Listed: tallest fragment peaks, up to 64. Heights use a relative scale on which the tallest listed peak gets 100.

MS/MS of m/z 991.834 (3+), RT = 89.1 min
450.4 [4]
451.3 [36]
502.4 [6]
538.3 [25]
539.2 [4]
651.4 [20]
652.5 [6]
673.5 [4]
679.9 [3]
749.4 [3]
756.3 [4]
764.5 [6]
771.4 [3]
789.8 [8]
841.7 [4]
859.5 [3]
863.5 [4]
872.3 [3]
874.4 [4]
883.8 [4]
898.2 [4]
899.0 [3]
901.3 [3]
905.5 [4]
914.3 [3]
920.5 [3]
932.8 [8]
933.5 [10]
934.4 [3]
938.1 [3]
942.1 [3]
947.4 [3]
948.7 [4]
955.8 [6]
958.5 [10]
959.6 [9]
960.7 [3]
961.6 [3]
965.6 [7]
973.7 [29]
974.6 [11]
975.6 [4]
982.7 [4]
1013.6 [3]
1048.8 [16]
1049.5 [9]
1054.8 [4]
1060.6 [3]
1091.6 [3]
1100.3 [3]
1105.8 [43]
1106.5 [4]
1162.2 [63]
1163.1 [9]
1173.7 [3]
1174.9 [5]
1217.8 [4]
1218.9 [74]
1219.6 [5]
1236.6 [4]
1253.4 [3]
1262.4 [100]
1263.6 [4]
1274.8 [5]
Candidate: TLPEVC[Methylthio]SEQDELDFLMEALIISK[TMTpro]
Match confidence: 90%
Modified residues: methylthio (MMTS) blocking on C6 and a TMTpro tag on K23
Calculated monoisotopic mass: 2972.4757 Da
Organism: Homo sapiens
Neutral mass: 2972.480 Da
Order not shown by the fragments: T1-V5, C6-E8, Q9-E17
Fragment assignments: 451.3 -> y1 | 538.3 -> y2 | 539.2 -> y2 isotope | 651.4 -> y3 | 652.5 -> y3 isotope | 764.5 -> y4 | 859.5 -> y5-H2O | 905.5 -> b8 | 948.7 -> y6 | 1048.8 -> b18++ | 1105.8 -> b19++ | 1162.2 -> b20++ | 1217.8 -> y18++ | 1218.9 -> b21++ | 1262.4 -> b22++

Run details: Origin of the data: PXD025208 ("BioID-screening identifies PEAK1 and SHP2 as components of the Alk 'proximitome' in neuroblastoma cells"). Sample: Homo sapiens. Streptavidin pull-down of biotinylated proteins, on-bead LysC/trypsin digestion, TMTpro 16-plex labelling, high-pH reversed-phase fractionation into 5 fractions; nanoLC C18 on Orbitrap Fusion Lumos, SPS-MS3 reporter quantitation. Conditions of this sample: strain: neuroblastoma cell line expressing inducible ALK-BirA*; material: cells; extract: streptavidin pull-down of biotinylated proteins. Cleavage enzyme: trypsin. Spectra were recorded on Orbitrap Fusion Lumos using CID fragmentation. Fragment tolerance: 0.5 m/z.